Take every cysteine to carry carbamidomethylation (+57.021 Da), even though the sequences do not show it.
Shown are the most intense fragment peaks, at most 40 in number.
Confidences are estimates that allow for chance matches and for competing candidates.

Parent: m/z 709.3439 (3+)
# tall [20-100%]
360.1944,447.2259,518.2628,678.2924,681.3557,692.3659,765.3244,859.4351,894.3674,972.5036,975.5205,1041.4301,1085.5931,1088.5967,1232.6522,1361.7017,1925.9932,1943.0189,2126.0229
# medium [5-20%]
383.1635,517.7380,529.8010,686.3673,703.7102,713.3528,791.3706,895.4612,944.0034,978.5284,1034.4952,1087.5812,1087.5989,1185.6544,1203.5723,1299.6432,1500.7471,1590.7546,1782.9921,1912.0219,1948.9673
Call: LTERFPDILFESCASGGAR
How sure: 0.99
Modified residues: only the fixed ones
Chemical formula: C92H144N26O30S
Monoisotopic mass: 2125.0262 Da
Intensity explained: 67%
Bonds covered: 9 of 18
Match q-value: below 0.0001
Observed mass: 2125.010 Da
Peak assignments:
y4: 360.1944
y8^2+: 383.1635
y5: 447.2259
y6: 518.2628
y7: 678.2924
b11^2+: 681.3557
y8: 765.3244
b7: 859.4351
y9: 894.3674
b8: 972.5036
y10: 1041.4301
b9: 1085.5931
b10: 1232.6522
b11: 1361.7017
b13-H2O: 1590.7546
p: 2126.0229

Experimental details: Cleavage enzyme: trypsin.